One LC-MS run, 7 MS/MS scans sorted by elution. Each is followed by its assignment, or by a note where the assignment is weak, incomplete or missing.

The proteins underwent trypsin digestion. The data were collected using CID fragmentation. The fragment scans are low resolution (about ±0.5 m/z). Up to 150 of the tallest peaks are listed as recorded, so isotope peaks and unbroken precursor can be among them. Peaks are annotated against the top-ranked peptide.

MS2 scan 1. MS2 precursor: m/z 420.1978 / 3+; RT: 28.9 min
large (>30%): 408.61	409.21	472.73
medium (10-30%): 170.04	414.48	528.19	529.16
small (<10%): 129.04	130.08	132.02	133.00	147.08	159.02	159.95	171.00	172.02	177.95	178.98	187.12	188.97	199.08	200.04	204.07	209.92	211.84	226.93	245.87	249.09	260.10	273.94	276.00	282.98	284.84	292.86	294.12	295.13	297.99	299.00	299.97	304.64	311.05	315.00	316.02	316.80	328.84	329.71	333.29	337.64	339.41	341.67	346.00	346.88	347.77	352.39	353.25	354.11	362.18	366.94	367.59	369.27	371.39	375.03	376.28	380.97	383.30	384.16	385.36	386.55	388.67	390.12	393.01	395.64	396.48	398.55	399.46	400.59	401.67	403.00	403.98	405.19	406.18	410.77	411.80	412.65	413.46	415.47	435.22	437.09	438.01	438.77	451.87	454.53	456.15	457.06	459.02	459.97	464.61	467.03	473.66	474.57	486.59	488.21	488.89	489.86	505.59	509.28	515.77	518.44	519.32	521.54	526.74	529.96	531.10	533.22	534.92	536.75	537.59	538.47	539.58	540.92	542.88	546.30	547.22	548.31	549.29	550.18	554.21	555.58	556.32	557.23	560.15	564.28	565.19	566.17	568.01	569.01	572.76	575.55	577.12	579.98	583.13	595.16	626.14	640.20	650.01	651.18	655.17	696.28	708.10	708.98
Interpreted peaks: 408.61 -> y3; 472.73 -> y8^2; 528.19 -> y9-17^2 or y9-18^2; 414.48 -> p-18^3; 536.75 -> y9^2; 315.00 -> b2
ID: WQAPAHC(cam)FNK
ID confidence: 90%
Formula: C57H79N17O14S
Calculated mass: 1257.5713 Da
Mass error: +0.2 ppm
Explained intensity: 36%
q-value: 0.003

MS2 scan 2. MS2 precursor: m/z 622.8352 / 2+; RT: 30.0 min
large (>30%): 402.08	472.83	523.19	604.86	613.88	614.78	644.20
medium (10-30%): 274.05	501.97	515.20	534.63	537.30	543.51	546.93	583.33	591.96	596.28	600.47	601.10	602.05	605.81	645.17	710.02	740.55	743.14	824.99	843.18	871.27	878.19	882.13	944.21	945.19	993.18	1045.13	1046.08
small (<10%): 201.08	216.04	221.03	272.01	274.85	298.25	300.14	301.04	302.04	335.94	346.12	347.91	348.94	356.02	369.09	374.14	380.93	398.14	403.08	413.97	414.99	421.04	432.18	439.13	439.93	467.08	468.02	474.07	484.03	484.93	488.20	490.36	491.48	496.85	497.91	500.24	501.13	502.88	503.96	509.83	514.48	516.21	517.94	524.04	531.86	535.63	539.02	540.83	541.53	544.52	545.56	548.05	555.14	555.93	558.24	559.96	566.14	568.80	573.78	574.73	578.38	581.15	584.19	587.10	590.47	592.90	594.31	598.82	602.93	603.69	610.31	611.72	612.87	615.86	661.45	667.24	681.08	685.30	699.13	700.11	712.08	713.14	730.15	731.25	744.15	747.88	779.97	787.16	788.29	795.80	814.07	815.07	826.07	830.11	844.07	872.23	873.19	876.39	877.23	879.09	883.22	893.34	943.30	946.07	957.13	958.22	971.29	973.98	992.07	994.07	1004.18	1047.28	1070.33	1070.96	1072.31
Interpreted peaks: 614.78 -> p-17^2; 613.88 -> p-18^2; 402.08 -> y3; 644.20 -> y5; 515.20 -> y4; 743.14 -> y6; 601.10 -> b6; 871.27 -> y7; 274.05 -> y2; 843.18 -> b8; 501.97 -> b5; 645.17 -> y5 iso1; 943.30 -> a9; 730.15 -> b7; 971.29 -> b9; 872.23 -> y7 iso1; 744.15 -> y6 iso1; 516.21 -> y4 iso1; 1070.33 -> b10; 403.08 -> y3 iso1; 844.07 -> b8 iso1; 502.88 -> b5 iso1; 484.03 -> b5-18; 356.02 -> b4-18
ID: GTSQQVEIQVR
ID confidence: 99%
Formula: C51H89N17O19
Calculated mass: 1243.6521 Da
Mass error: +3.0 ppm
Explained intensity: 33%
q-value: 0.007

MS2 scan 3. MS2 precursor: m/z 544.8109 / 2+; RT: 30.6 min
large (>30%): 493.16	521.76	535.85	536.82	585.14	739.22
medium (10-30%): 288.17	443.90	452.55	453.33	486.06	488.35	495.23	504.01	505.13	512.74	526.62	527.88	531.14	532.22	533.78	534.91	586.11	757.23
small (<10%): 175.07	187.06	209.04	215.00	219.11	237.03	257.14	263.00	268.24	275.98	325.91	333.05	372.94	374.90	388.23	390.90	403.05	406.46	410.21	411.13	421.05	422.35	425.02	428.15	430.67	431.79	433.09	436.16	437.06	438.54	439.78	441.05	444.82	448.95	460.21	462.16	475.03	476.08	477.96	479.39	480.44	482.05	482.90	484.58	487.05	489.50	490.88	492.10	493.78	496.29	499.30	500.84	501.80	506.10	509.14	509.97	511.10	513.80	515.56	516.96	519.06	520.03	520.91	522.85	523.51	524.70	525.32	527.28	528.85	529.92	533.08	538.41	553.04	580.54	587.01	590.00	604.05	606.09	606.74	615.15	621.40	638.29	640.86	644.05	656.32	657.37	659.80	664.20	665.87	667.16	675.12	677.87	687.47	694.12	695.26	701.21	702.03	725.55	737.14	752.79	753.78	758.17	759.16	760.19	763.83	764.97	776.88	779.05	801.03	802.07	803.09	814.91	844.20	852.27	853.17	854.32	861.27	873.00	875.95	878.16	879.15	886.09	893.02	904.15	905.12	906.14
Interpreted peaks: 535.85 -> p-18^2; 585.14 -> y5; 504.01 -> b5; 452.55 -> y8^2; 586.11 -> y5 iso1; 486.06 -> b5-18; 505.13 -> b5 iso1; 757.23 -> y7; 656.32 -> y6; 433.09 -> b4; 758.17 -> y7 iso1; 657.37 -> y6 iso1; 275.98 -> y2
ID: IAM(ox)TAPVITR
ID confidence: 30%
Not ruled out: something else [70%]

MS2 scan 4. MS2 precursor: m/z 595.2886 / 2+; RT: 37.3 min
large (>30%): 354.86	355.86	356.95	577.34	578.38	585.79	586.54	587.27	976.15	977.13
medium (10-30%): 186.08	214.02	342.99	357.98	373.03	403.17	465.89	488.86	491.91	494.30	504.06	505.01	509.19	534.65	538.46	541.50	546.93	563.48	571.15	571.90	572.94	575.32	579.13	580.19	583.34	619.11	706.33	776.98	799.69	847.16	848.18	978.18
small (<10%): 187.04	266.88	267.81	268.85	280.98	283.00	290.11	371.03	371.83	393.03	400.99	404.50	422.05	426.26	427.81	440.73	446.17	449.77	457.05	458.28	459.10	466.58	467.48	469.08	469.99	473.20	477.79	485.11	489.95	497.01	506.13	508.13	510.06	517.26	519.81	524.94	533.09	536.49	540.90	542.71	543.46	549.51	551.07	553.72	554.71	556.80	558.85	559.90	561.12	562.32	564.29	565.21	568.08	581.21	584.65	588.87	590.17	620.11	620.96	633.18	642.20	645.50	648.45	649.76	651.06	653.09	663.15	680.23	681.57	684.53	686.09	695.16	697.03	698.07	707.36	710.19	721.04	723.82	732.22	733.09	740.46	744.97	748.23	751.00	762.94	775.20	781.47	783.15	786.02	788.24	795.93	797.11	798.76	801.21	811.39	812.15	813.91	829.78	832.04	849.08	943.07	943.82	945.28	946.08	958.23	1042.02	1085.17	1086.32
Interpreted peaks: 976.15 -> y8; 977.13 -> y8 iso1; 586.54 -> p-18^2; 587.27 -> p-17^2; 619.11 -> y5; 214.02 -> b2; 847.16 -> y7; 571.15 -> b5; 186.08 -> a2; 403.17 -> y3; 342.99 -> b3; 488.86 -> y8^2; 504.06 -> y4; 732.22 -> y6; 458.28 -> b4; 620.11 -> y5 iso1; 686.09 -> b6; 290.11 -> y2
ID: NVEDLDTIDR
ID confidence: 95%
Formula: C48H80N14O21
Calculated mass: 1188.5622 Da
Mass error: +0.3 ppm
Explained intensity: 25%
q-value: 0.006

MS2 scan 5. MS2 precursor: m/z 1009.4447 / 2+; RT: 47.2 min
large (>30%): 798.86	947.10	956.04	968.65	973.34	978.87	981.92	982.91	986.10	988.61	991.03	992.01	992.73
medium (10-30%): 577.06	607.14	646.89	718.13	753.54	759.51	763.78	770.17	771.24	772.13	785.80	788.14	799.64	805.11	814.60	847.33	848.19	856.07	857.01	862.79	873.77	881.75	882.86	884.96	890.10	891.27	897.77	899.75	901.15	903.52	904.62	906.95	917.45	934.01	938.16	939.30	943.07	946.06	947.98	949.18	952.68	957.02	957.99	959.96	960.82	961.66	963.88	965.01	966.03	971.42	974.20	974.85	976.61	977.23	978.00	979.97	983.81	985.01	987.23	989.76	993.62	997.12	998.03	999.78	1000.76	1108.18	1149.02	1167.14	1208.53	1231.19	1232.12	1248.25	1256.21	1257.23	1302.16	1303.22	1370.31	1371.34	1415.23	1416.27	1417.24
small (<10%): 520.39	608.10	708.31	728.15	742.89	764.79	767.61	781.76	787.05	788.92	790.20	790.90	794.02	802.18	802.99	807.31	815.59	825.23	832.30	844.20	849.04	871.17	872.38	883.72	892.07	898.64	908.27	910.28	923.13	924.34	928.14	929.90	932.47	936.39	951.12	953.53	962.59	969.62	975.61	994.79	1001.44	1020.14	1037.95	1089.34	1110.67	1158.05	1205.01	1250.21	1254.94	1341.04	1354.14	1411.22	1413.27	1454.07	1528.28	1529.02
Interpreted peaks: 607.14 -> y5; 608.10 -> y5 iso1; 520.39 -> y4
ID: LAEEC(cam)LASM(ox)NLYSDETR
ID confidence: 35%
Not ruled out: something else [65%]

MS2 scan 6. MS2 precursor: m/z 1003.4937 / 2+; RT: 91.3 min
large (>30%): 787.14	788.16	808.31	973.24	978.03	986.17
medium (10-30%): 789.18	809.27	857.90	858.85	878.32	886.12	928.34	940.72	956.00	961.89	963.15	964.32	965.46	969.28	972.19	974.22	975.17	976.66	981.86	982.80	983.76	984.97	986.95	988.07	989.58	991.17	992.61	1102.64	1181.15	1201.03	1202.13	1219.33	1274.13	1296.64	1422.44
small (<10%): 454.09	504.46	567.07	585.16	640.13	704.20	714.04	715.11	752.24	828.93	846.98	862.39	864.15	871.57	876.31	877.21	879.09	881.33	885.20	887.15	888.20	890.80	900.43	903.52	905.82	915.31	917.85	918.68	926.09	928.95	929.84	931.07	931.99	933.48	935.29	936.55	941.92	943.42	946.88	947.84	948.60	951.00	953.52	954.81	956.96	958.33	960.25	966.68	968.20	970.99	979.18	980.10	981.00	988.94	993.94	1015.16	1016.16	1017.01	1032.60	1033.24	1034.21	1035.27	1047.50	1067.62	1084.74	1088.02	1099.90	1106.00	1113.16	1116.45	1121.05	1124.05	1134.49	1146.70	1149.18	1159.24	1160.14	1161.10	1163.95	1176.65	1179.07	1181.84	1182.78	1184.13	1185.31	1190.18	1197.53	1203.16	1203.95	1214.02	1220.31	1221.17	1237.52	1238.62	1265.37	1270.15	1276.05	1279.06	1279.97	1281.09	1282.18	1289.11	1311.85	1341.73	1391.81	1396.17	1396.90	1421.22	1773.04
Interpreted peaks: 787.14 -> y7; 973.24 -> y9; 788.16 -> y7 iso1; 974.22 -> y9 iso1; 1219.33 -> b10; 886.12 -> y8; 1033.24 -> b8; 887.15 -> y8 iso1; 1220.31 -> b10 iso1; 1016.16 -> b8-17; 715.11 -> b6-17; 1015.16 -> b8-18; 1017.01 -> b8-17 iso1; 704.20 -> a6; 567.07 -> b5-18; 585.16 -> b5; 714.04 -> b6-18
ID: ENLDIFDWSVPDDLLSK
ID confidence: 60%
Not ruled out: something else [40%]

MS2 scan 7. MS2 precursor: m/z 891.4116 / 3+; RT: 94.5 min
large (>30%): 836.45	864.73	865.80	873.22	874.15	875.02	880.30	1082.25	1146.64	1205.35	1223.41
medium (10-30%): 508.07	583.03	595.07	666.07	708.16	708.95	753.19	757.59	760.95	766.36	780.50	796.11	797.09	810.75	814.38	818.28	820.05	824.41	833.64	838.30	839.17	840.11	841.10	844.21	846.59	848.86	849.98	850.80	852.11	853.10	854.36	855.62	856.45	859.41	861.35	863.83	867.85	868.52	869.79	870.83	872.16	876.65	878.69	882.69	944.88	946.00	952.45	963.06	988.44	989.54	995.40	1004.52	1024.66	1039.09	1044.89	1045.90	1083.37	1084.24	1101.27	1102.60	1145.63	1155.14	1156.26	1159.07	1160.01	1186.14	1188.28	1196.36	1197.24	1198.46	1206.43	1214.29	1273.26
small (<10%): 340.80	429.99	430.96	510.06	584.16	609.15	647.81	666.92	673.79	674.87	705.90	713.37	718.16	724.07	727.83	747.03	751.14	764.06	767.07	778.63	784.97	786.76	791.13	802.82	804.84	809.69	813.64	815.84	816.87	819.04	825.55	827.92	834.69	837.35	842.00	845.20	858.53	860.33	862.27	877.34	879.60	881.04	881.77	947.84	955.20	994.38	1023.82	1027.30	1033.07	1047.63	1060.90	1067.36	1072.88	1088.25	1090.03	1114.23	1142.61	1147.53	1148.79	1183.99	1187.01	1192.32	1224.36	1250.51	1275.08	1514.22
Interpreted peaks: none made
ID: no reliable match